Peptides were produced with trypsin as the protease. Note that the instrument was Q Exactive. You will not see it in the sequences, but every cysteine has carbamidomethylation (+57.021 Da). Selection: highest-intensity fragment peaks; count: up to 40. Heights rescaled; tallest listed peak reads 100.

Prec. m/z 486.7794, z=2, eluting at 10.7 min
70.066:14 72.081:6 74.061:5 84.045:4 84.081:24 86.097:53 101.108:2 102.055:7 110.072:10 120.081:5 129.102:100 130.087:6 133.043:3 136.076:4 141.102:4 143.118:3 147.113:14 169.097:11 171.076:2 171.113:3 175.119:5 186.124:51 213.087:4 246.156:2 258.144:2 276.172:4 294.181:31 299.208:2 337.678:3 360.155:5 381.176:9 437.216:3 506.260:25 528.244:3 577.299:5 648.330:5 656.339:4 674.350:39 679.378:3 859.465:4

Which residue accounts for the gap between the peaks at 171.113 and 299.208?
That is a gap of 128.095, so it matches lysine (K) (residue mass 128.095).

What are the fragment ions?
y1+ at 147.113 | y2+ at 294.181 | y4+ at 506.260 | y5+ at 577.299 | y6+ at 674.350 | y6++ at 337.678 | y8+ at 859.465 | b2+ at 171.113 | b3+ at 299.208 | b7+ at 679.378 | y1-H2O+ at 129.102 | y1-NH3+ at 130.087 | y2-H2O+ at 276.172 | y6-H2O+ at 656.339 | a2+ at 143.118 | int. PA-CO at 141.102 | int. PA at 169.097 | int. GK at 186.124 | int. PD at 213.087 | int. PDF at 360.155 | int. PAPD at 381.176 | int. PAPDF at 528.244 | imm(P) at 70.066 | imm(K-NH3) at 84.081 | imm(L/I) at 86.097 | imm(K) at 101.108 | imm(F) at 120.081

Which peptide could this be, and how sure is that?
IGKPAPDFK
How sure: 0.99

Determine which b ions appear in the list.
b2, b3 and b7.

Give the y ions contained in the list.
y1, y2, y4, y5, y6 and y8.

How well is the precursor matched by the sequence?
Error +0.2 ppm vs. calculated m/z 486.7793.